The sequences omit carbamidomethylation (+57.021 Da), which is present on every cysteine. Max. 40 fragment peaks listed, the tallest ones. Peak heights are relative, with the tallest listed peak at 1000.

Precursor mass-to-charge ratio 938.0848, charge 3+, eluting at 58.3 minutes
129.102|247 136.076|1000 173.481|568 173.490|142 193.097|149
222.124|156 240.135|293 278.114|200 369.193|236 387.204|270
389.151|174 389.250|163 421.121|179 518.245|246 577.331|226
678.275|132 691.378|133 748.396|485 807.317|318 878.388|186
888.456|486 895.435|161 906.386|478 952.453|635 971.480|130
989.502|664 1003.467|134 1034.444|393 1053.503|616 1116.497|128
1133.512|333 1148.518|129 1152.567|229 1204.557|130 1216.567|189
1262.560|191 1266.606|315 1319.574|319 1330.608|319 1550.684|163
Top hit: [Gln->pyro-Glu]-QKFMCEVQVEGYNYTGM[Oxidation]GNSTNKK
Reliability: 99%
Calculated mass: 2811.2302 Da
Mass error: +0.8 ppm
Share of listed intensity explained: 89%
Backbone bonds with an ion: 19 of 23
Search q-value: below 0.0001
Order not shown by the fragments: Q1-K2, S20-T21, N22-K24
Interpreted peaks: 389.250 is y3 | 577.331 is y5 | 691.378 is y6 | 748.396 is y7 | 895.435 is y8 | 952.453 is y9 | 1053.503 is y10 | 1216.567 is y11 | 1330.608 is y12 | 1550.684 is y14 | 1003.467 is y18^2 | 240.135 is b2 | 387.204 is b3 | 518.245 is b4 | 678.275 is b5 | 807.317 is b6 | 906.386 is b7 | 1034.444 is b8 | 1133.512 is b9 | 1262.560 is b10 | 1319.574 is b11 | 129.102 is y1-18 | 888.456 is y9-64 | 989.502 is y10-64 | 1152.567 is y11-64 | 1266.606 is y12-64 | 222.124 is b2-18 | 369.193 is b3-18 | 1116.497 is b9-17 | 878.388 is a7 | 278.114 is internal YN | 389.151 is internal CEV | 421.121 is internal MCE | 136.076 is imm Y

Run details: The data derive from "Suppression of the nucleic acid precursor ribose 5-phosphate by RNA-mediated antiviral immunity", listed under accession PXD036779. The sample under study is from Homo sapiens. Sample conditions: strain: HEK293 (PKR suppressed); material: cells; time: 48 h after transfection; extract: GFP-Trap pull-down, tryptic digest. The proteins had been digested by trypsin. The instrument used was Orbitrap Fusion.